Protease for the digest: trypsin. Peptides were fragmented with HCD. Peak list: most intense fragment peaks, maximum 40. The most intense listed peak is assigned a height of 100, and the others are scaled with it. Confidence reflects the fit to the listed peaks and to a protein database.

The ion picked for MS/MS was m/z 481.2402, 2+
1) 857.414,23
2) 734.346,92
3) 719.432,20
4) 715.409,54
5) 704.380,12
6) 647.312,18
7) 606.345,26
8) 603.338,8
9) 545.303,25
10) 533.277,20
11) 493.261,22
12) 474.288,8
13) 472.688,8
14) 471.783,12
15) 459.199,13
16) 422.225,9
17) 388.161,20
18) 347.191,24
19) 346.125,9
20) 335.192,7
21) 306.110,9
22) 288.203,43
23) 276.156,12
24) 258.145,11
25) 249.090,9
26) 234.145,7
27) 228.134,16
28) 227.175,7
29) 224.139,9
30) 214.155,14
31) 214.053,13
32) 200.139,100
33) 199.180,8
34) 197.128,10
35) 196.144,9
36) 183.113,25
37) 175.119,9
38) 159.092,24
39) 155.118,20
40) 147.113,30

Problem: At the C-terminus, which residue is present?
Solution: K = lysine.

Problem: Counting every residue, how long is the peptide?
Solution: Number of residues: 8.

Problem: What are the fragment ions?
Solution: 147.113 (y1 +K), 276.156 (y2 +E), 347.191 (y3 +A), 533.277 (y4 +W), 647.312 (y5 +N), 734.346 (y6 +S), 228.134 (b2 +NL), 258.145 (y2-H2O), 200.139 (a2), 388.161 (int SNW), 459.199 (int SNWA), 159.092 (imm. W)

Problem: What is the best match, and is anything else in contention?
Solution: NLSNWAEK (confident, 99%)

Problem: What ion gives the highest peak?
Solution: m/z 200.139 is labelled a2, which refers to the first 2 residues (NL), charge 1+, minus CO.

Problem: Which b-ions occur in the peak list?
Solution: b2.

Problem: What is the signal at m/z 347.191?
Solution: The ion at m/z 347.191 is y3, corresponding to the last 3 residues (AEK), charge 1+.